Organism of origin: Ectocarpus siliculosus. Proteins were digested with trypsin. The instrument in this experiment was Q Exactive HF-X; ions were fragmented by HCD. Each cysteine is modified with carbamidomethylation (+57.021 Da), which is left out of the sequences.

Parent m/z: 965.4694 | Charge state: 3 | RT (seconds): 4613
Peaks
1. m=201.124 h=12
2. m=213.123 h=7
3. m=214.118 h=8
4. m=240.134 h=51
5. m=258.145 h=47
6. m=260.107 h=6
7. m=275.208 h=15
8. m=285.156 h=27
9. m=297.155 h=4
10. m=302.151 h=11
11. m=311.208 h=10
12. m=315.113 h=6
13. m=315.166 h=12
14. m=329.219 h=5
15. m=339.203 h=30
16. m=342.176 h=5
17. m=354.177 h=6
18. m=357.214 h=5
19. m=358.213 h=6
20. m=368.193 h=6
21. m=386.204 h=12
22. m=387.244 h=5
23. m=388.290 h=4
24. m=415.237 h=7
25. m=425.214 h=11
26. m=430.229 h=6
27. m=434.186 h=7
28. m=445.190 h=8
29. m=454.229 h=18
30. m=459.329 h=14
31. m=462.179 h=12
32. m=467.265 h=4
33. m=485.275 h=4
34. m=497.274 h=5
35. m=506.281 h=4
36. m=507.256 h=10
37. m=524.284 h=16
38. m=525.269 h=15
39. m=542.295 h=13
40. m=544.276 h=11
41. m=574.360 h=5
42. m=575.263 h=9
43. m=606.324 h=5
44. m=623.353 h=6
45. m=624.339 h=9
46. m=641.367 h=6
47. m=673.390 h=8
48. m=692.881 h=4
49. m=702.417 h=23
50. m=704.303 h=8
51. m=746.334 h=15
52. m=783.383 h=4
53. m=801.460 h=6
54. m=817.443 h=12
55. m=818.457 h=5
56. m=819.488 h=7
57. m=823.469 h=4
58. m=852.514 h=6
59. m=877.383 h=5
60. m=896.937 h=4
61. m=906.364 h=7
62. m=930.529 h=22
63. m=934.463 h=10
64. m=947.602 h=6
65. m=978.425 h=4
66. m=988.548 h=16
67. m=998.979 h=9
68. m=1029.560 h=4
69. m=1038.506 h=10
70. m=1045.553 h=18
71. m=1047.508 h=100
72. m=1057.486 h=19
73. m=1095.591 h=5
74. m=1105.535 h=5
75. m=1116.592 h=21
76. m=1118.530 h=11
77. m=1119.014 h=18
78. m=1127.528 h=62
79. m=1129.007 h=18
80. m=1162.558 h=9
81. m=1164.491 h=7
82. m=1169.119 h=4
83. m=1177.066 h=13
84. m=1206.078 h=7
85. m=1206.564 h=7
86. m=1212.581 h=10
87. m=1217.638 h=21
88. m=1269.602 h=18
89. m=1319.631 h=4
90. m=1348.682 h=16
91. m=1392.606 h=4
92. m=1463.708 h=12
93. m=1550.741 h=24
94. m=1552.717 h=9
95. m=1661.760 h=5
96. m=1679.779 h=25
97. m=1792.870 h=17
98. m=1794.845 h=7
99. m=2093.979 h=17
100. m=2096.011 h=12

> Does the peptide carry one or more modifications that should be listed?
No, there is none to report.

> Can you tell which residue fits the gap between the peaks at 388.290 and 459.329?
It works out to 71.039, which fits alanine (A) (residue mass 71.037).

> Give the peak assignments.
275.21 → y2 +KK
388.29 → y3 +I
459.33 → y4 +A
574.36 → y5 +D
702.42 → y6 +Q
817.44 → y7 +D
930.53 → y8 +L
1045.55 → y9 +D
1116.59 → y10 +A
1217.64 → y11 +T
1348.68 → y12 +M
1463.71 → y13 +D
1550.74 → y14 +S
1679.78 → y15 +E
1792.87 → y16 +I
896.94 → y16++
998.98 → y18++ +GF
1047.51 → y19++ +P
1127.53 → y20++ +C
1177.07 → y21++ +V
1212.58 → y22++ +A
1269.60 → y23++ +N
258.15 → b3 +GVT
357.21 → b4 +V
542.30 → b6 +NA
641.37 → b7 +V
1661.76 → y15-H2O
1038.51 → y19-H2O++
1118.53 → y20-H2O++
1119.01 → y20-NH3++
240.13 → b3-H2O
339.20 → b4-H2O
454.23 → b5-NH3
524.28 → b6-H2O
525.27 → b6-NH3
623.35 → b7-H2O
624.34 → b7-NH3
783.38 → b8-H2O
329.22 → a4
201.12 → int. VT
214.12 → int. VN
260.11 → int. VC
285.16 → int. VNA
297.16 → int. TVN-H2O
302.15 → int. PGF
315.11 → int. CPG
315.17 → int. TVN
386.20 → int. TVNA
415.24 → int. PGFI
445.19 → int. NAVC
462.18 → int. CPGF
544.28 → int. PGFIE

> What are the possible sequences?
{"GVTVNAVCPGFIESDMTADLDQDAIKK": "secure"}

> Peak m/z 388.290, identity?
Assignment for m/z 388.290: y3, i.e. the last 3 residues (IKK), charge 1+.

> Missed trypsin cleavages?
The sequence shows 1: after K26.

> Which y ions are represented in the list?
y2, y3, y4, y5, y6, y7, y8, y9, y10, y11, y12, y13, y14, y15, y16, y18, y19, y20, y21, y22 and y23.